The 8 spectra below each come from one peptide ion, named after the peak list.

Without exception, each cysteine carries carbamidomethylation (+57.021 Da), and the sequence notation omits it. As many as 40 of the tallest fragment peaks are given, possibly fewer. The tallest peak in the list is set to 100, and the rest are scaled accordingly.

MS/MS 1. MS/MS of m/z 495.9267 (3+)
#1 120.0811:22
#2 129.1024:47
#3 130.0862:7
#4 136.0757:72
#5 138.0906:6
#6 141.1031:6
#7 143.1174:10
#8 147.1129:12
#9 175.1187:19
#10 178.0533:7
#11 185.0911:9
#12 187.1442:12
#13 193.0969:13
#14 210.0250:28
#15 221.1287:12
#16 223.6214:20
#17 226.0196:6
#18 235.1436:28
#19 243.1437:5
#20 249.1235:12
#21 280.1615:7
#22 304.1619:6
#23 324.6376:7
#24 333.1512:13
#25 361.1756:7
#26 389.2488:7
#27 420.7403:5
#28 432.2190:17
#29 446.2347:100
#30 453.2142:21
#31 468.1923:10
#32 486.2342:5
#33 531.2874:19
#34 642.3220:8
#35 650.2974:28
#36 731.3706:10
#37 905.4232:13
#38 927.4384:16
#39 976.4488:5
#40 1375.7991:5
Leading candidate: KNQDVGLDGLPSSR
Reliability: firm, 99%
PTMs: none
Precursor mass error: -0.0 ppm
Backbone bonds with an ion: 7 of 13
Residues the ladder does not order: K1-N2, Q3-D4, V5-G6, D8-G9, P11-S13
Fragment annotation:
#1 120.0811:22 <?>
#2 129.1024:47 <?>
#3 130.0862:7 <?>
#4 136.0757:72 <?>
#5 138.0906:6 <?>
#6 141.1031:6 <?>
#7 143.1174:10 <?>
#8 147.1129:12 <?>
#9 175.1187:19 <y(1)>
#10 178.0533:7 <?>
#11 185.0911:9 <?>
#12 187.1442:12 <?>
#13 193.0969:13 <?>
#14 210.0250:28 <?>
#15 221.1287:12 <?>
#16 223.6214:20 <y(4)²⁺>
#17 226.0196:6 <?>
#18 235.1436:28 <?>
#19 243.1437:5 <b(2)>
#20 249.1235:12 <?>
#21 280.1615:7 <y(5)²⁺>
#22 304.1619:6 <?>
#23 324.6376:7 <?>
#24 333.1512:13 <?>
#25 361.1756:7 <?>
#26 389.2488:7 <?>
#27 420.7403:5 <?>
#28 432.2190:17 <?>
#29 446.2347:100 <y(4)>
#30 453.2142:21 <?>
#31 468.1923:10 <?>
#32 486.2342:5 <b(4)>
#33 531.2874:19 <?>
#34 642.3220:8 <b(6)>
#35 650.2974:28 <?>
#36 731.3706:10 <y(7)>
#37 905.4232:13 <?>
#38 927.4384:16 <b(9)>
#39 976.4488:5 <?>
#40 1375.7991:5 <?>

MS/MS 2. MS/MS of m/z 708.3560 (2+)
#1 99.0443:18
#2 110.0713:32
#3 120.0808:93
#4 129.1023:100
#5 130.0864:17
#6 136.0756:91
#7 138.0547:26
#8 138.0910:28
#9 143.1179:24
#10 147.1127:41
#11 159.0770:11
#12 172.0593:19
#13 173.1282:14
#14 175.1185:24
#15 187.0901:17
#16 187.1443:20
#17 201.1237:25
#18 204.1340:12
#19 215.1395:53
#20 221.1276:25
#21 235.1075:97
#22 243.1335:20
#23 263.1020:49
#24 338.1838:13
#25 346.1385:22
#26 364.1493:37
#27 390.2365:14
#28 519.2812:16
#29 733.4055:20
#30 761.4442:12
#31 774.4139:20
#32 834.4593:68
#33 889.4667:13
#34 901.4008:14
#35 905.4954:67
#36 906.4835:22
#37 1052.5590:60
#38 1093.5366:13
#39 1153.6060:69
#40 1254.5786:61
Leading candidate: DFTFATTLEKDK
Reliability: firm, 99%
PTMs: none
Precursor mass error: -0.4 ppm
Backbone bonds with an ion: 8 of 11
Residues the ladder does not order: D1-F2, T7-L8, K10-D11
Fragment annotation:
#1 99.0443:18 <?>
#2 110.0713:32 <?>
#3 120.0808:93 <Imm-F>
#4 129.1023:100 <y(1)-H2O>
#5 130.0864:17 <y(1)-NH3>
#6 136.0756:91 <?>
#7 138.0547:26 <?>
#8 138.0910:28 <?>
#9 143.1179:24 <?>
#10 147.1127:41 <y(1)>
#11 159.0770:11 <?>
#12 172.0593:19 <?>
#13 173.1282:14 <?>
#14 175.1185:24 <?>
#15 187.0901:17 <?>
#16 187.1443:20 <int(TL-CO)>
#17 201.1237:25 <?>
#18 204.1340:12 <?>
#19 215.1395:53 <int(TL)>
#20 221.1276:25 <?>
#21 235.1075:97 <a(2)>
#22 243.1335:20 <int(LE)>
#23 263.1020:49 <b(2)>
#24 338.1838:13 <?>
#25 346.1385:22 <b(3)-H2O>
#26 364.1493:37 <b(3)>
#27 390.2365:14 <y(3)>
#28 519.2812:16 <y(4)>
#29 733.4055:20 <y(6)>
#30 761.4442:12 <?>
#31 774.4139:20 <?>
#32 834.4593:68 <y(7)>
#33 889.4667:13 <?>
#34 901.4008:14 <?>
#35 905.4954:67 <y(8)>
#36 906.4835:22 <?>
#37 1052.5590:60 <y(9)>
#38 1093.5366:13 <?>
#39 1153.6060:69 <y(10)>
#40 1254.5786:61 <?>

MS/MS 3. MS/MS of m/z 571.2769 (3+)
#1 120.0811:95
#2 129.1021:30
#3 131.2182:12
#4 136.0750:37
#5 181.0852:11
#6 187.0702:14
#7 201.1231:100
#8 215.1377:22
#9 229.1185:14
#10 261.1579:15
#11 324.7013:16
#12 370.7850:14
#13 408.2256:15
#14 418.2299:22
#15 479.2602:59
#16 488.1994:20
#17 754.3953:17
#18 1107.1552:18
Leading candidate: DLDAATLEEFQAFNK
Reliability: good, 90%
PTMs: none
Precursor mass error: -0.7 ppm
Backbone bonds with an ion: 5 of 14
Residues the ladder does not order: D1-L2, D3-E9, F10-Q11, N14-K15
Fragment annotation:
#1 120.0811:95 <Imm-F>
#2 129.1021:30 <y(1)-H2O>
#3 131.2182:12 <?>
#4 136.0750:37 <?>
#5 181.0852:11 <?>
#6 187.0702:14 <int(DA)>
#7 201.1231:100 <a(2)>
#8 215.1377:22 <int(TL)>
#9 229.1185:14 <b(2)>
#10 261.1579:15 <y(2)>
#11 324.7013:16 <?>
#12 370.7850:14 <?>
#13 408.2256:15 <y(3)>
#14 418.2299:22 <?>
#15 479.2602:59 <y(4)>
#16 488.1994:20 <?>
#17 754.3953:17 <y(6)>
#18 1107.1552:18 <?>

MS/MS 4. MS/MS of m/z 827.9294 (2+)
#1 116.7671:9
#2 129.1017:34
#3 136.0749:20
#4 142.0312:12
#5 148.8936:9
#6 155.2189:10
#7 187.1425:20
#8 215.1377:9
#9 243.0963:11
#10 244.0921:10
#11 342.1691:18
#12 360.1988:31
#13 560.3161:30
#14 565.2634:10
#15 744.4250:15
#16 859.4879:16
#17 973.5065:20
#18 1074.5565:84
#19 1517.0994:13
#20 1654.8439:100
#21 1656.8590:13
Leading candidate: [Gln->pyro-Glu]-QKNNLTDNAISIGQR
Reliability: good, 90%
PTMs: cyclisation to pyroglutamate on the N-terminus
Precursor mass error: +0.5 ppm
Backbone bonds with an ion: 4 of 14
Residues the ladder does not order: Q1-L5, D7-I10, S11-I12, G13-R15
Fragment annotation:
#1 116.7671:9 <?>
#2 129.1017:34 <?>
#3 136.0749:20 <?>
#4 142.0312:12 <?>
#5 148.8936:9 <?>
#6 155.2189:10 <?>
#7 187.1425:20 <?>
#8 215.1377:9 <?>
#9 243.0963:11 <?>
#10 244.0921:10 <?>
#11 342.1691:18 <?>
#12 360.1988:31 <y(3)>
#13 560.3161:30 <y(5)>
#14 565.2634:10 <?>
#15 744.4250:15 <?>
#16 859.4879:16 <?>
#17 973.5065:20 <y(9)>
#18 1074.5565:84 <y(10)>
#19 1517.0994:13 <?>
#20 1654.8439:100 <p>
#21 1656.8590:13 <?>

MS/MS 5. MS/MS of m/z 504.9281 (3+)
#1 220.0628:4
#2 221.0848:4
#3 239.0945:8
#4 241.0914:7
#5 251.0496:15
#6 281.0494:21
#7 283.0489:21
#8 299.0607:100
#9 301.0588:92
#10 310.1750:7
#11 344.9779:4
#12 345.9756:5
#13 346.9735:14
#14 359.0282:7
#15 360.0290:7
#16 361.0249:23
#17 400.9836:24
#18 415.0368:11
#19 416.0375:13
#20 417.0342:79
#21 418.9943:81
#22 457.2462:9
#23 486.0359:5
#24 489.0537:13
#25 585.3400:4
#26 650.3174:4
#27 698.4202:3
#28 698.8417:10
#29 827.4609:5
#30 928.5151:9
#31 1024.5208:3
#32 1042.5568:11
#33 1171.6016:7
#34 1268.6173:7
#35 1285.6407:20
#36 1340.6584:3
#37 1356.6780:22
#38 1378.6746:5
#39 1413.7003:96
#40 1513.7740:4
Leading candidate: VGANENTEIKFYK
Reliability: firm, 99%
PTMs: none
Precursor mass error: +0.3 ppm
Backbone bonds with an ion: 11 of 12
Residues the ladder does not order: Y12-K13
Fragment annotation:
#1 220.0628:4 <?>
#2 221.0848:4 <?>
#3 239.0945:8 <?>
#4 241.0914:7 <?>
#5 251.0496:15 <?>
#6 281.0494:21 <?>
#7 283.0489:21 <?>
#8 299.0607:100 <?>
#9 301.0588:92 <?>
#10 310.1750:7 <y(2)>
#11 344.9779:4 <?>
#12 345.9756:5 <?>
#13 346.9735:14 <?>
#14 359.0282:7 <?>
#15 360.0290:7 <?>
#16 361.0249:23 <?>
#17 400.9836:24 <?>
#18 415.0368:11 <?>
#19 416.0375:13 <?>
#20 417.0342:79 <?>
#21 418.9943:81 <?>
#22 457.2462:9 <y(3)>
#23 486.0359:5 <?>
#24 489.0537:13 <?>
#25 585.3400:4 <y(4)>
#26 650.3174:4 <?>
#27 698.4202:3 <y(5)>
#28 698.8417:10 <y(12)-NH3²⁺>
#29 827.4609:5 <y(6)>
#30 928.5151:9 <y(7)>
#31 1024.5208:3 <?>
#32 1042.5568:11 <y(8)>
#33 1171.6016:7 <y(9)>
#34 1268.6173:7 <y(10)-NH3>
#35 1285.6407:20 <y(10)>
#36 1340.6584:3 <?>
#37 1356.6780:22 <y(11)>
#38 1378.6746:5 <?>
#39 1413.7003:96 <y(12)>
#40 1513.7740:4 <?>

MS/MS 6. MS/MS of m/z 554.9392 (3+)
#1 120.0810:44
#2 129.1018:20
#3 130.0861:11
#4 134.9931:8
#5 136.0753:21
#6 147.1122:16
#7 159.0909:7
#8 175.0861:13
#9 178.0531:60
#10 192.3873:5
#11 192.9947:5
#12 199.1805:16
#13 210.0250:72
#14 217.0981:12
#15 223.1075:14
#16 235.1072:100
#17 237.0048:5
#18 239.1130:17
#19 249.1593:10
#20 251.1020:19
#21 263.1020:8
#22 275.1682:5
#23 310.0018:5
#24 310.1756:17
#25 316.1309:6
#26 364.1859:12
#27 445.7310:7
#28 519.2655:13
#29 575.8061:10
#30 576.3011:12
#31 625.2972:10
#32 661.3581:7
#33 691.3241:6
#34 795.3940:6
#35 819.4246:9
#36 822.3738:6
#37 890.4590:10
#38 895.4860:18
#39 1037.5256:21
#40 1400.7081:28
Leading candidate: DFSYIFAKDEATQK
Reliability: firm, 99%
PTMs: none
Precursor mass error: +1.2 ppm
Backbone bonds with an ion: 9 of 13
Residues the ladder does not order: D1-F2, S3-Y4, E10-T12
Fragment annotation:
#1 120.0810:44 <Imm-F>
#2 129.1018:20 <y(1)-H2O>
#3 130.0861:11 <y(1)-NH3>
#4 134.9931:8 <?>
#5 136.0753:21 <Imm-Y>
#6 147.1122:16 <y(1)>
#7 159.0909:7 <?>
#8 175.0861:13 <?>
#9 178.0531:60 <?>
#10 192.3873:5 <?>
#11 192.9947:5 <?>
#12 199.1805:16 <?>
#13 210.0250:72 <?>
#14 217.0981:12 <?>
#15 223.1075:14 <int(SY-CO)>
#16 235.1072:100 <a(2)>
#17 237.0048:5 <?>
#18 239.1130:17 <?>
#19 249.1593:10 <?>
#20 251.1020:19 <int(SY)>
#21 263.1020:8 <b(2)>
#22 275.1682:5 <y(2)>
#23 310.0018:5 <?>
#24 310.1756:17 <?>
#25 316.1309:6 <?>
#26 364.1859:12 <int(SYI)>
#27 445.7310:7 <y(8)²⁺>
#28 519.2655:13 <y(9)²⁺>
#29 575.8061:10 <y(10)²⁺>
#30 576.3011:12 <y(5)>
#31 625.2972:10 <?>
#32 661.3581:7 <?>
#33 691.3241:6 <y(6)>
#34 795.3940:6 <?>
#35 819.4246:9 <y(7)>
#36 822.3738:6 <?>
#37 890.4590:10 <y(8)>
#38 895.4860:18 <?>
#39 1037.5256:21 <y(9)>
#40 1400.7081:28 <y(12)>

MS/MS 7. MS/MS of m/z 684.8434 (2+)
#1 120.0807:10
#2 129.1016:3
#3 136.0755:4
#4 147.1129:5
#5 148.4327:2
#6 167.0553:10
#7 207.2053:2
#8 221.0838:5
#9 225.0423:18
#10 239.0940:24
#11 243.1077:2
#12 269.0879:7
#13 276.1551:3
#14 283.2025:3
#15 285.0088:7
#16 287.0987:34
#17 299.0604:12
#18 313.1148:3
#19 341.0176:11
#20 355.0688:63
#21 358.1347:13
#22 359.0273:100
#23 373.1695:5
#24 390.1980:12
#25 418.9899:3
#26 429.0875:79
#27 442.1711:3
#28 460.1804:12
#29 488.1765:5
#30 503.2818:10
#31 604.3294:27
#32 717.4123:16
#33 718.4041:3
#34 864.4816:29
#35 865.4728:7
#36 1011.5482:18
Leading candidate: DGNAFFITLNEK
Reliability: firm, 99%
PTMs: none
Precursor mass error: +0.1 ppm
Backbone bonds with an ion: 9 of 11
Residues the ladder does not order: D1-N3
Fragment annotation:
#1 120.0807:10 <Imm-F>
#2 129.1016:3 <y(1)-H2O>
#3 136.0755:4 <?>
#4 147.1129:5 <y(1)>
#5 148.4327:2 <?>
#6 167.0553:10 <?>
#7 207.2053:2 <?>
#8 221.0838:5 <?>
#9 225.0423:18 <?>
#10 239.0940:24 <?>
#11 243.1077:2 <int(GNA)>
#12 269.0879:7 <b(3)-H2O>
#13 276.1551:3 <y(2)>
#14 283.2025:3 <?>
#15 285.0088:7 <?>
#16 287.0987:34 <b(3)>
#17 299.0604:12 <?>
#18 313.1148:3 <?>
#19 341.0176:11 <?>
#20 355.0688:63 <?>
#21 358.1347:13 <b(4)>
#22 359.0273:100 <?>
#23 373.1695:5 <y(3)-NH3>
#24 390.1980:12 <y(3)>
#25 418.9899:3 <?>
#26 429.0875:79 <?>
#27 442.1711:3 <?>
#28 460.1804:12 <?>
#29 488.1765:5 <b(5)-NH3>
#30 503.2818:10 <y(4)>
#31 604.3294:27 <y(5)>
#32 717.4123:16 <y(6)>
#33 718.4041:3 <?>
#34 864.4816:29 <y(7)>
#35 865.4728:7 <?>
#36 1011.5482:18 <y(8)>

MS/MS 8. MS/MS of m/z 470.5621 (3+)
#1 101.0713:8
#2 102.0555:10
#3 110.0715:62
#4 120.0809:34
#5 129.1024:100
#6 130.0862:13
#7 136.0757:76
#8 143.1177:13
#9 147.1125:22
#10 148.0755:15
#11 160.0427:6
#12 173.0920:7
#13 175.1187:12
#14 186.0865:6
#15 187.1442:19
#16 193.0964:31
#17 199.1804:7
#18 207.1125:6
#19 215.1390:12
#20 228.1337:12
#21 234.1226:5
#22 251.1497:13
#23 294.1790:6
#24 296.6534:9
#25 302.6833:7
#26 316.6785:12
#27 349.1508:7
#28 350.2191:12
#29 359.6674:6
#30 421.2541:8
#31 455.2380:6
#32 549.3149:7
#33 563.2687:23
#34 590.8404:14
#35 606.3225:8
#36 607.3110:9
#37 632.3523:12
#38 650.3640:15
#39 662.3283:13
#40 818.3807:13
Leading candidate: HFAVHSGPEWSR
Reliability: good, 90%
PTMs: none
Precursor mass error: +0.6 ppm
Backbone bonds with an ion: 4 of 11
Residues the ladder does not order: H1-F2, A3-V4, S6-S11
Fragment annotation:
#1 101.0713:8 <?>
#2 102.0555:10 <Imm-E>
#3 110.0715:62 <Imm-H>
#4 120.0809:34 <Imm-F>
#5 129.1024:100 <?>
#6 130.0862:13 <?>
#7 136.0757:76 <?>
#8 143.1177:13 <?>
#9 147.1125:22 <?>
#10 148.0755:15 <?>
#11 160.0427:6 <?>
#12 173.0920:7 <?>
#13 175.1187:12 <y(1)>
#14 186.0865:6 <?>
#15 187.1442:19 <?>
#16 193.0964:31 <?>
#17 199.1804:7 <?>
#18 207.1125:6 <?>
#19 215.1390:12 <?>
#20 228.1337:12 <?>
#21 234.1226:5 <?>
#22 251.1497:13 <?>
#23 294.1790:6 <?>
#24 296.6534:9 <b(5)²⁺>
#25 302.6833:7 <?>
#26 316.6785:12 <?>
#27 349.1508:7 <?>
#28 350.2191:12 <?>
#29 359.6674:6 <?>
#30 421.2541:8 <?>
#31 455.2380:6 <b(4)>
#32 549.3149:7 <?>
#33 563.2687:23 <y(10)²⁺>
#34 590.8404:14 <?>
#35 606.3225:8 <?>
#36 607.3110:9 <?>
#37 632.3523:12 <?>
#38 650.3640:15 <?>
#39 662.3283:13 <?>
#40 818.3807:13 <y(7)>

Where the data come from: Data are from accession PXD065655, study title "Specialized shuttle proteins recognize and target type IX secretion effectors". organism=Flavobacterium johnsoniae. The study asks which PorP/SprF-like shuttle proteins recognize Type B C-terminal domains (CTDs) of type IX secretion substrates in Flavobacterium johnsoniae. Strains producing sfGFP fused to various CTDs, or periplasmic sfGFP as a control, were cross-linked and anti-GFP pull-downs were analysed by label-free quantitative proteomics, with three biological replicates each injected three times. The proteins had been digested by trypsin. For these measurements the instrument was Q Exactive Plus. Fragment m/z values are singly charged equivalents where a charge could be assigned, and as recorded otherwise.